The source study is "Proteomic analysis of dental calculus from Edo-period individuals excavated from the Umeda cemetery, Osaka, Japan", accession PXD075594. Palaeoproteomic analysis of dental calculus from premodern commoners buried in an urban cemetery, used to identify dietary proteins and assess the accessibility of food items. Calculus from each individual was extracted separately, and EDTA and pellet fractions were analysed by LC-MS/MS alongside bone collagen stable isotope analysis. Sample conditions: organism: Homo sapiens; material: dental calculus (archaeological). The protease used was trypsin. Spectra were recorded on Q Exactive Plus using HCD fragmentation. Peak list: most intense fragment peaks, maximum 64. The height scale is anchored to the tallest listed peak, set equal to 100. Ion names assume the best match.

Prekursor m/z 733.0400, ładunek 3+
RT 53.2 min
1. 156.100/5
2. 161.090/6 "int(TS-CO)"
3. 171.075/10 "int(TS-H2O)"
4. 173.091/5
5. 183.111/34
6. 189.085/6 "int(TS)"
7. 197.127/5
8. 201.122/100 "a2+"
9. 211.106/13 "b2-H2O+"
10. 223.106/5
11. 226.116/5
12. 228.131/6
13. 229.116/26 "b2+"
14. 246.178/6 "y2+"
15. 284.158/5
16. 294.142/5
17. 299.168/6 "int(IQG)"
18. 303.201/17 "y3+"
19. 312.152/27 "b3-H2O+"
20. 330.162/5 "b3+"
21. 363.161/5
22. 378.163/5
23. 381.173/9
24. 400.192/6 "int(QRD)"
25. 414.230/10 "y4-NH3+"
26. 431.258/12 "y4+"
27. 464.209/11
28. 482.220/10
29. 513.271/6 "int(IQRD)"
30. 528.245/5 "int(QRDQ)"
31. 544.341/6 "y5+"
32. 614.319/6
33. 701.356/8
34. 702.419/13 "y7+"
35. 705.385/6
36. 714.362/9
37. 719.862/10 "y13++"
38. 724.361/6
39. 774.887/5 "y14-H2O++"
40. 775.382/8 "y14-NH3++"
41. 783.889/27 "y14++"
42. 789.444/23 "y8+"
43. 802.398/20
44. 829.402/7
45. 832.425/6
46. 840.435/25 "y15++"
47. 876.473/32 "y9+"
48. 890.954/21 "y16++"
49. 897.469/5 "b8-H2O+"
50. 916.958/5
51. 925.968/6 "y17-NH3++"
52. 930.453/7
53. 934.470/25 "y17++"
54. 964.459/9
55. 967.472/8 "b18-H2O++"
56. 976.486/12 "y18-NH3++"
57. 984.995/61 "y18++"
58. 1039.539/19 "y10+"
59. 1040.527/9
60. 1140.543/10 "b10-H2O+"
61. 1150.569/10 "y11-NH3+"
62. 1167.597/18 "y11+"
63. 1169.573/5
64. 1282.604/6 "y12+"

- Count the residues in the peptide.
  Number of residues: 20.

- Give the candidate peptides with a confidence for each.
  EVTSTIQRDQYSSGTIQGVK
Probability correct: 99%

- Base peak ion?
  Ion: a2+. m/z: 201.122. Corresponds to the first 2 residues (EV), charge 1+, minus CO.

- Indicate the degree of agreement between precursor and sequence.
  A theoretical m/z of 733.0414 puts the error at -1.9 ppm.

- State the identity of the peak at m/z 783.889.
  m/z 783.889 is y14++: the last 14 residues (QRDQYSSGTIQGVK), charge 2+.